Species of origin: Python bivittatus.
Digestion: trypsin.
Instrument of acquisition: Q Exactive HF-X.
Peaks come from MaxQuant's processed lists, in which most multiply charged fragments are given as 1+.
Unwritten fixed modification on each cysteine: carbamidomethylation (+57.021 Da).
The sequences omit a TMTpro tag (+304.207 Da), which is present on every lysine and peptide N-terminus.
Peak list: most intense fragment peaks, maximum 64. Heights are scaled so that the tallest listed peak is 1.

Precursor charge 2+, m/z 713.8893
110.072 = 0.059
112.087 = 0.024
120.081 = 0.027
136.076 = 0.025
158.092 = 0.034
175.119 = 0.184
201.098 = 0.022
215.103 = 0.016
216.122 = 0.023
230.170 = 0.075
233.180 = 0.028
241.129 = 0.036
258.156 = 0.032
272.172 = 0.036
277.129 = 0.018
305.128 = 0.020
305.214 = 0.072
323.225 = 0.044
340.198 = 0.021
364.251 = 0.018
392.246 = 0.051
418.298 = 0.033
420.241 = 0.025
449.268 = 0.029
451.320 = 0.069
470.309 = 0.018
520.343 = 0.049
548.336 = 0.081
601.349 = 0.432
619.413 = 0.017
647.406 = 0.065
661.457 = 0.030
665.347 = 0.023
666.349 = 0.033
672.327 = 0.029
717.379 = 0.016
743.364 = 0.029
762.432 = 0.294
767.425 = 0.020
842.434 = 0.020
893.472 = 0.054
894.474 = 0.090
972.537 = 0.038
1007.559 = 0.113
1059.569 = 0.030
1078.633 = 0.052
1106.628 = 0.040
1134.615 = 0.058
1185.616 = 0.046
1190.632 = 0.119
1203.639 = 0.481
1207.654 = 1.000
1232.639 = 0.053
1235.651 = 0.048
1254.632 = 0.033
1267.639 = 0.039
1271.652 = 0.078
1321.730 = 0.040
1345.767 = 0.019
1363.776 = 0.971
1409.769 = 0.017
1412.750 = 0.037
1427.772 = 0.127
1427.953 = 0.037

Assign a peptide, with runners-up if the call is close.
1) SGVVDMLVM[Oxidation]R [very strong, 98%]

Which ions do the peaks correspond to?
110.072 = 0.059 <n/a>
112.087 = 0.024 <imm(R-NH3)>
120.081 = 0.027 <n/a>
136.076 = 0.025 <n/a>
158.092 = 0.034 <y1-NH3>
175.119 = 0.184 <y1>
201.098 = 0.022 <n/a>
215.103 = 0.016 <n/a>
216.122 = 0.023 <n/a>
230.170 = 0.075 <n/a>
233.180 = 0.028 <n/a>
241.129 = 0.036 <n/a>
258.156 = 0.032 <y2-CH4SO>
272.172 = 0.036 <n/a>
277.129 = 0.018 <n/a>
305.128 = 0.020 <y2-NH3>
305.214 = 0.072 <cleaved tag>
323.225 = 0.044 <n/a>
340.198 = 0.021 <n/a>
364.251 = 0.018 <a1>
392.246 = 0.051 <b1>
418.298 = 0.033 <n/a>
420.241 = 0.025 <n/a>
449.268 = 0.029 <b2>
451.320 = 0.069 <n/a>
470.309 = 0.018 <y4-CH4SO>
520.343 = 0.049 <a3>
548.336 = 0.081 <b3>
601.349 = 0.432 <y5-CH4SO>
619.413 = 0.017 <a4>
647.406 = 0.065 <b4>
661.457 = 0.030 <n/a>
665.347 = 0.023 <y5>
666.349 = 0.033 <n/a>
672.327 = 0.029 <n/a>
717.379 = 0.016 <n/a>
743.364 = 0.029 <n/a>
762.432 = 0.294 <b5>
767.425 = 0.020 <n/a>
842.434 = 0.020 <n/a>
893.472 = 0.054 <b6>
894.474 = 0.090 <n/a>
972.537 = 0.038 <n/a>
1007.559 = 0.113 <n/a>
1059.569 = 0.030 <n/a>
1078.633 = 0.052 <n/a>
1106.628 = 0.040 <n/a>
1134.615 = 0.058 <n/a>
1185.616 = 0.046 <n/a>
1190.632 = 0.119 <n/a>
1203.639 = 0.481 <n/a>
1207.654 = 1.000 <n/a>
1232.639 = 0.053 <n/a>
1235.651 = 0.048 <n/a>
1254.632 = 0.033 <n/a>
1267.639 = 0.039 <n/a>
1271.652 = 0.078 <n/a>
1321.730 = 0.040 <n/a>
1345.767 = 0.019 <n/a>
1363.776 = 0.971 <n/a>
1409.769 = 0.017 <n/a>
1412.750 = 0.037 <n/a>
1427.772 = 0.127 <n/a>
1427.953 = 0.037 <n/a>

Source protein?
Scaffold protein ILK (ILK, A0A9F2R9U8), residues 14 to 23.

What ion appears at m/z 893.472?
The ion at m/z 893.472 is b6, corresponding to the first 6 residues (SGVVDM), charge 1+.

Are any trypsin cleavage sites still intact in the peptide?
Count: 0.

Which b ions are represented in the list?
b1, b2, b3, b4, b5 and b6.